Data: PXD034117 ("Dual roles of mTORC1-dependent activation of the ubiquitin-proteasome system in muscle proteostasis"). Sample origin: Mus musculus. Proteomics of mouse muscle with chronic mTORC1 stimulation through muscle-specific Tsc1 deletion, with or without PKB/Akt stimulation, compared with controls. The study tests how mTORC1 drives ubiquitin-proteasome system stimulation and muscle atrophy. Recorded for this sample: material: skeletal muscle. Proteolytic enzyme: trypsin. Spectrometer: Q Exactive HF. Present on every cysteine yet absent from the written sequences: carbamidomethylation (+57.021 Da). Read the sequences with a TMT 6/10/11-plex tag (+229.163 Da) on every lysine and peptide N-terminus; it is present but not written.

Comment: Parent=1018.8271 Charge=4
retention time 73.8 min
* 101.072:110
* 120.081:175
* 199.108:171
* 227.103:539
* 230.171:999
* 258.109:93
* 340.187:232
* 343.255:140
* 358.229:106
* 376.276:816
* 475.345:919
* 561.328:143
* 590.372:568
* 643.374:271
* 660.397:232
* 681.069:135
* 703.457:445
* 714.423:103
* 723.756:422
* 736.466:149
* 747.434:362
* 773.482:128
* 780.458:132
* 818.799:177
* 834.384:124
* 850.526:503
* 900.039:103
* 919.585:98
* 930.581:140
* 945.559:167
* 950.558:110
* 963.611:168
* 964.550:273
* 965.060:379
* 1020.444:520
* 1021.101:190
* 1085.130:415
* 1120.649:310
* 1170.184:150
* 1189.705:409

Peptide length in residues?
A total of 29 residues.

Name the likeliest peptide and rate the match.
QGASKPSKPTEEIQAVDTQEAPEIFLDVK
How sure: 0.99
Runners-up: n/a

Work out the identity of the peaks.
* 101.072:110 Q immonium
* 120.081:175 F immonium
* 199.108:171 int. PT
* 227.103:539 int. PE
* 230.171:999 cleaved tag
* 258.109:93 int. QE
* 340.187:232 int. PEI
* 343.255:140 none
* 358.229:106 b1
* 376.276:816 y1
* 475.345:919 y2
* 561.328:143 none
* 590.372:568 y3
* 643.374:271 b12(3+)
* 660.397:232 none
* 681.069:135 b13(3+)
* 703.457:445 y4
* 714.423:103 none
* 723.756:422 b14(3+)
* 736.466:149 b8(2+)
* 747.434:362 b15(3+)
* 773.482:128 none
* 780.458:132 b16(3+)
* 818.799:177 b17(3+)
* 834.384:124 none
* 850.526:503 y5
* 900.039:103 b11(2+)
* 919.585:98 none
* 930.581:140 b5
* 945.559:167 none
* 950.558:110 none
* 963.611:168 y6
* 964.550:273 b12(2+)
* 965.060:379 b12(2+)+i
* 1020.444:520 none
* 1021.101:190 b13(2+)
* 1085.130:415 b14(2+)
* 1120.649:310 b15(2+)
* 1170.184:150 b16(2+)
* 1189.705:409 y8

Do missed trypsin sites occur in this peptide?
No missed cleavages.

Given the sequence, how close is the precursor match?
That is an error of +5.9 ppm, since the calculated m/z is 1018.8211.